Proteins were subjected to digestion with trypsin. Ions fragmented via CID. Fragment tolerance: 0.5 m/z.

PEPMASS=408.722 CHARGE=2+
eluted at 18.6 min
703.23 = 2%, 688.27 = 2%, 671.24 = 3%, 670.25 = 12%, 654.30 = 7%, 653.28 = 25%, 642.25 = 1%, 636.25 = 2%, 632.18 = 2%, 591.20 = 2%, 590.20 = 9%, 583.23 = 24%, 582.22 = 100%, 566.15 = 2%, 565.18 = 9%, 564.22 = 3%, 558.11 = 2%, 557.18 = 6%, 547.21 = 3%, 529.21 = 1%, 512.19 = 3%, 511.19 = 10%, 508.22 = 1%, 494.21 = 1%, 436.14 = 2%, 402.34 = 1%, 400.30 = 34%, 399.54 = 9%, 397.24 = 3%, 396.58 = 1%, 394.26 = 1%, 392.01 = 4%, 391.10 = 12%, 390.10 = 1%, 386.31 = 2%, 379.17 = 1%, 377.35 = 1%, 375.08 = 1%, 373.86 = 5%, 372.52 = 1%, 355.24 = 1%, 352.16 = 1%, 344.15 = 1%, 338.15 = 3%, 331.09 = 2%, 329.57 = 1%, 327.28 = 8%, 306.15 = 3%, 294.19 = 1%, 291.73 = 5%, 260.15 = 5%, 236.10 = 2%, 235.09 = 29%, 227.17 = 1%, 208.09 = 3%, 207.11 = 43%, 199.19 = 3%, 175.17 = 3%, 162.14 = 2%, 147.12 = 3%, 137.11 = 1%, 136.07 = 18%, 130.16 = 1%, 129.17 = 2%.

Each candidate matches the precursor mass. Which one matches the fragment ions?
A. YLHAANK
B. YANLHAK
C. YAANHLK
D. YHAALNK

C, sequence YAANHLK.

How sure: almost certain, 99%
Peak labels:
| m/z | ion |
|---|---|
| 582.22 | y5 |
| 207.11 | a2 |
| 235.09 | b2 |
| 653.28 | y6 |
| 583.23 | y5 isotope |
| 670.25 | b6 |
| 511.19 | y4 |
| 399.54 | precursor-H2O²⁺ |
| 565.18 | y5-NH3 |
| 654.30 | y6 isotope |
| 557.18 | b5 |
| 260.15 | y2 |
| 291.73 | y5²⁺ |
| 147.12 | y1 |
| 397.24 | y3 |
| 671.24 | b6 isotope |
| 512.19 | y4 isotope |
| 306.15 | b3 |
| 566.15 | y5-NH3 isotope |
| 558.11 | b5 isotope |